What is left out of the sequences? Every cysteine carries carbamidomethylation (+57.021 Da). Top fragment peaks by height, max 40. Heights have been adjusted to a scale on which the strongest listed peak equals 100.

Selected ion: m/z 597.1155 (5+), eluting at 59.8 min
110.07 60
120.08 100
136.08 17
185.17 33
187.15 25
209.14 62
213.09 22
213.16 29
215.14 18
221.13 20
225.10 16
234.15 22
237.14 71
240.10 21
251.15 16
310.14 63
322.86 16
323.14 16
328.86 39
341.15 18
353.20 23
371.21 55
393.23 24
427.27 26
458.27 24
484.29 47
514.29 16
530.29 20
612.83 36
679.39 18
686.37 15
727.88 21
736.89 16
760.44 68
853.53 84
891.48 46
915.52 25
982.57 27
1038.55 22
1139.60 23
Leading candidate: HVGVHKGSLPPDFTIEQTFMYIIHSK [99%]
Modifications: none; Molecular formula: C138H209N35O37S; Error: +4.8 ppm; Intensity explained: 72%; Backbone bonds with an ion: 14 of 25; From protein: Zinc finger and BTB domain-containing protein 39 (ZBTB39, O15060); Protein positions: 679-704; Neutral mass: 2980.541 Da
Assignments: 110.07 is Imm-H; 120.08 is Imm-F; 136.08 is Imm-Y; 187.15 is int(TI-CO); 209.14 is a2; 213.09 is int(PD); 215.14 is int(TI); 225.10 is int(HS); 234.15 is y2; 237.14 is b2; 251.15 is int(IH); 310.14 is int(PPD); 353.20 is y3-H2O; 371.21 is y3; 393.23 is b4; 458.27 is b9²⁺; 484.29 is y4; 530.29 is b5; 612.83 is b12²⁺; 686.37 is b13²⁺; 727.88 is b14-H2O²⁺; 736.89 is b14²⁺; 760.44 is y6; 891.48 is y7; 915.52 is b9; 1038.55 is y8; 1139.60 is y9

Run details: The sample was obtained from Homo sapiens. The digest was prepared with trypsin. Precursor fragmentation: HCD.